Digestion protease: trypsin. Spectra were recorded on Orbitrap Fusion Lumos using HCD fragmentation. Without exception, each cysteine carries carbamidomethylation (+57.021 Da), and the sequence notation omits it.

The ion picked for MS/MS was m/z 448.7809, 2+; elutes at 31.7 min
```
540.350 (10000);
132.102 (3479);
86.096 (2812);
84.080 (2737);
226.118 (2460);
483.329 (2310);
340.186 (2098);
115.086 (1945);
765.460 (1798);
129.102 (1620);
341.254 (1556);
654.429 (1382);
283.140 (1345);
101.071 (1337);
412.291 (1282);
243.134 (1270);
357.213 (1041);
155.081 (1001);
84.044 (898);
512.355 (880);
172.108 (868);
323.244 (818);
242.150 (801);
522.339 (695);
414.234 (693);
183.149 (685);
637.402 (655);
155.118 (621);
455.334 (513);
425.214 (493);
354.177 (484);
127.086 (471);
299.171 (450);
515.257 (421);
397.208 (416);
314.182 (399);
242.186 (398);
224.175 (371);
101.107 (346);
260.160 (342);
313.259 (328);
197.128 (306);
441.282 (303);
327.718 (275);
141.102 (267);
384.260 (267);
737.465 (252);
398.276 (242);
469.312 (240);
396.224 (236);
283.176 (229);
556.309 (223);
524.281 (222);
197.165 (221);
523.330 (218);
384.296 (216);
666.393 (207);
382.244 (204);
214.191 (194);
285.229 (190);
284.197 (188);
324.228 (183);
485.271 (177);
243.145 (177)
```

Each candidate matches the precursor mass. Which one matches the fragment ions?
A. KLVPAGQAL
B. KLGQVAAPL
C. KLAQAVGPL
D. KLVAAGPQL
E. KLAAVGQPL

Candidate D. Matching the b and y ions to the spectrum gives 5 for A, 3 for B, 4 for C, 13 for D and 8 for E.

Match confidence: near certain
Peaks accounted for: {"132.102": "y1", "260.160": "y2", "357.213": "y3", "414.234": "y4", "485.271": "y5", "556.309": "y6", "242.186": "b2", "341.254": "b3", "412.291": "b4", "483.329": "b5", "540.350": "b6", "637.402": "b7", "765.460": "b8", "242.150": "y2-H2O", "243.134": "y2-NH3", "340.186": "y3-NH3", "396.224": "y4-H2O", "397.208": "y4-NH3", "224.175": "b2-H2O", "323.244": "b3-H2O", "324.228": "b3-NH3", "522.339": "b6-H2O", "101.107": "a1", "214.191": "a2", "313.259": "a3", "384.296": "a4", "455.334": "a5", "512.355": "a6", "737.465": "a8", "127.086": "int. GP-CO", "155.081": "int. GP", "226.118": "int. PQ", "283.140": "int. GPQ", "284.197": "int. LVA", "299.171": "int. VAAG", "354.177": "int. AGPQ", "84.044": "Imm-Q-NH3", "84.080": "Imm-K-NH3", "86.096": "Imm-L/I", "101.071": "Imm-Q"}